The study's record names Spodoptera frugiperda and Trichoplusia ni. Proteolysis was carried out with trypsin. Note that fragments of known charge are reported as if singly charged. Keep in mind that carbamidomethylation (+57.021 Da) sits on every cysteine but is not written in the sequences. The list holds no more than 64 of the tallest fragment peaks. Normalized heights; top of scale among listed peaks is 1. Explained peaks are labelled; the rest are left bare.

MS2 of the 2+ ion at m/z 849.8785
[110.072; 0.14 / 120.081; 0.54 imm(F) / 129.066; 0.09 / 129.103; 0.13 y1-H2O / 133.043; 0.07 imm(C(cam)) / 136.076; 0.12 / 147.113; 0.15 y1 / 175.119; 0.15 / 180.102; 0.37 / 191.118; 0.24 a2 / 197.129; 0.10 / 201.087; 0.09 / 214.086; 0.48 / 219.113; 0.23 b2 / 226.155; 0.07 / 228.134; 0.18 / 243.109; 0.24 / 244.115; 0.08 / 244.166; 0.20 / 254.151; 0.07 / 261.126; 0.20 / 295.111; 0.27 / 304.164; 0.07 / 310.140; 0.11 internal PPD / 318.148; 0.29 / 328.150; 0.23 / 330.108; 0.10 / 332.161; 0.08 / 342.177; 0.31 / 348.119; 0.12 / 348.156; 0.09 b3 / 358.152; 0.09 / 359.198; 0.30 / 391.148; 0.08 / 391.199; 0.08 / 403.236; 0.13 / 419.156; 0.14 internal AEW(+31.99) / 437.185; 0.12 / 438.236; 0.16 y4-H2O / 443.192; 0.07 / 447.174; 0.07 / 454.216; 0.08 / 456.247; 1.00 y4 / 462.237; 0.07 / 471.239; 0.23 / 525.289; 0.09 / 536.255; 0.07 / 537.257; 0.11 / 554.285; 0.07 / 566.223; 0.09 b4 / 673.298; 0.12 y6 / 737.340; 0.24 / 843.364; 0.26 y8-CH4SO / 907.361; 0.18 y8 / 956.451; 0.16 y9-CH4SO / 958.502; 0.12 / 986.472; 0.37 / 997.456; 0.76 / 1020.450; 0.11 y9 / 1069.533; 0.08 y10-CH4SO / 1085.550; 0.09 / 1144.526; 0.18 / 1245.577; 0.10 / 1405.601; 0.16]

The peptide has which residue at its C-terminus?
Residue: lysine (K).

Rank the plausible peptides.
1. FAEW(+31.99)LLSM(+15.99)GCPPDK | highly likely

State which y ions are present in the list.
y1, y4, y6, y8 and y9.

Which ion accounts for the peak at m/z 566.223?
The m/z 566.223 peak is b4, meaning the first 4 residues (FAEW), charge 1+.

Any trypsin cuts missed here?
Missed sites: 0.